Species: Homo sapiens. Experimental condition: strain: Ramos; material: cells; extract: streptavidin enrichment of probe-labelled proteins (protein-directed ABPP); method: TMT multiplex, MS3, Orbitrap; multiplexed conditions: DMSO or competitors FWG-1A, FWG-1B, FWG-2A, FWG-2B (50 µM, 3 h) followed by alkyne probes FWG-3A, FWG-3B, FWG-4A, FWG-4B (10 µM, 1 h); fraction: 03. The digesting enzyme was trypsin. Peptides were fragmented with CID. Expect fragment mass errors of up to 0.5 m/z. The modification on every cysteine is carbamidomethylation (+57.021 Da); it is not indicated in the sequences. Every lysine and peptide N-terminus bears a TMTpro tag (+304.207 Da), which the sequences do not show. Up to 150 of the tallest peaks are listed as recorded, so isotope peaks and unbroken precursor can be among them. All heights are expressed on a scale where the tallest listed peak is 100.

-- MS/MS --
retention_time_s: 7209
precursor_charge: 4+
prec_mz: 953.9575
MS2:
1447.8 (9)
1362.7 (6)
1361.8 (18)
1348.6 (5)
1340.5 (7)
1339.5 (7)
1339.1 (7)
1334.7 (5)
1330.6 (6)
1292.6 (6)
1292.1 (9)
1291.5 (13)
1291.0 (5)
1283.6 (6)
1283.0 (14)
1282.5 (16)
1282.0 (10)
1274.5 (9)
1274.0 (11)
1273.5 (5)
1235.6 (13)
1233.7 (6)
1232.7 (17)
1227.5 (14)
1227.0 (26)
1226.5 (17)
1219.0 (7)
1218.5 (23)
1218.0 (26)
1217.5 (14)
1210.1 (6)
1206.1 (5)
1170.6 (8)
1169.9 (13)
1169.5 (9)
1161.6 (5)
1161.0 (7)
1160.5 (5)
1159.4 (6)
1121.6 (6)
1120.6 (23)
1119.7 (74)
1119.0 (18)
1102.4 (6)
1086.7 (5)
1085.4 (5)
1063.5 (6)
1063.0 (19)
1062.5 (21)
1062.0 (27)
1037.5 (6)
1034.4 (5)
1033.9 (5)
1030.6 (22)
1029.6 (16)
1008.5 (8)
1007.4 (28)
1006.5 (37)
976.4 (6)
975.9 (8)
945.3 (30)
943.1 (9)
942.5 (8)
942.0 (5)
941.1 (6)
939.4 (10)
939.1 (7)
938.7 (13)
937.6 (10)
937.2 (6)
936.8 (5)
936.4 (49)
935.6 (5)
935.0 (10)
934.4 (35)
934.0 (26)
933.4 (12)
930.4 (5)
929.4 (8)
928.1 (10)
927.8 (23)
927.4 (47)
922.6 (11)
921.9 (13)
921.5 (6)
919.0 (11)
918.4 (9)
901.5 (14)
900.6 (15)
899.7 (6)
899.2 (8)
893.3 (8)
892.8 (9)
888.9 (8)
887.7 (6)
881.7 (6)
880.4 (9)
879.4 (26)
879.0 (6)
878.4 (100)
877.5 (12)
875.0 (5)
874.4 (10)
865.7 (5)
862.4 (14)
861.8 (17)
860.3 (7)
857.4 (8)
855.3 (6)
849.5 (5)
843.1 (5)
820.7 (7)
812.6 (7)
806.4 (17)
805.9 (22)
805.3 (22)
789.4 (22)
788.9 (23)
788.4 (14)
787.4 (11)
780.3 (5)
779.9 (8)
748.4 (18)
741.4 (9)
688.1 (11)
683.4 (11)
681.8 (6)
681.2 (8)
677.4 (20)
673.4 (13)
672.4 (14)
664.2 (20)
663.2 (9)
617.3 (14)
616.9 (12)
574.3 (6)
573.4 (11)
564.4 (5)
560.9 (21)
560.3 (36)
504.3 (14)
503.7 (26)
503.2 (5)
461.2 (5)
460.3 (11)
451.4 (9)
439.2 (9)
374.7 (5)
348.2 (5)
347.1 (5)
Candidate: TAAEAEEILENTNGDDLIEDDEM[Oxidation]EGISHK (prob. 0.99)
Modifications: oxidation on M23 | Elemental formula: C146[13C]14H256N36[15N]4O64S | Error: -1.8 ppm | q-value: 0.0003 | Neutral mass: 3811.801 Da
Peak identities: b8 1119.7, y22^3 936.4, b7 1006.5, b8^2 560.3, b7 isotope 1007.4, y16^2 1062.0, b8 isotope 1120.6, b4 677.4, y17^2 1119.0, b10 1361.8, b5 748.4, y19^2 1226.5, b9 or y8-H2O 1232.7, y4 788.4, y20^2 1291.5, y18^2 1169.9, b6 877.5, b14^2 874.4, y1 451.4, b10 isotope 1362.7